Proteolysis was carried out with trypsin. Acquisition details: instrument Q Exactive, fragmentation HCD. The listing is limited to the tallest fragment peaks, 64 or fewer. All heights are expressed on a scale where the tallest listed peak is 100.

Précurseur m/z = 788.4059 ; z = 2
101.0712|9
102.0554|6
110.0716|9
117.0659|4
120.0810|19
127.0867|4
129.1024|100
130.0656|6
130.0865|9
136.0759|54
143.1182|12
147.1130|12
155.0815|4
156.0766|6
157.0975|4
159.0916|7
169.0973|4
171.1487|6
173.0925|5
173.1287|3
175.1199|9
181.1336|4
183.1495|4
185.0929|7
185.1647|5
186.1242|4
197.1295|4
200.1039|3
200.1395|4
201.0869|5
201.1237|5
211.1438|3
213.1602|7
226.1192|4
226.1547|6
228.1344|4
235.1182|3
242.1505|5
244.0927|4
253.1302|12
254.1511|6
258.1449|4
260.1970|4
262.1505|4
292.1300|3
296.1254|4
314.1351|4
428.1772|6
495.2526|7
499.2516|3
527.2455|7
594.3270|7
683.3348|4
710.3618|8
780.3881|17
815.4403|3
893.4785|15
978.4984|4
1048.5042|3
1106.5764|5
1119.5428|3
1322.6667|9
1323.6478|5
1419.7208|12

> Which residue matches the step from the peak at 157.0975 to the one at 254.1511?
Difference 97.0536, in line with proline (P) (residue mass 97.0528).

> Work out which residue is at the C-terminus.
The residue is lysine (K).

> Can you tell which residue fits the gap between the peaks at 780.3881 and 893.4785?
Subtraction gives 113.0904, which matches the residue mass of leucine or isoleucine (L/I) (113.0841).

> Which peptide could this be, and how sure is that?
(cam)-VPSENVLGEVGSGFK
Assignment confidence: good, 90%
Close rivals: none in contention

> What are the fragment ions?
102.0554	E immonium
120.0810	F immonium
129.1024	a1
130.0865	y1-NH3
147.1130	y1
157.0975	b1
185.0929	int. PS
185.1647	int. VL-CO
213.1602	int. VL
226.1547	a2
244.0927	int. EN
254.1511	b2
292.1300	int. SGF
296.1254	int. PSE-H2O
314.1351	int. PSE
428.1772	int. PSEN
495.2526	y5
527.2455	int. PSENV
594.3270	y6
683.3348	b6
710.3618	y14^2
780.3881	y8
893.4785	y9
1106.5764	y11
1322.6667	y13
1419.7208	y14

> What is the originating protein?
Very long-chain specific acyl-CoA dehydrogenase, mitochondrial (ACADVL, P49748), residues 317 to 331.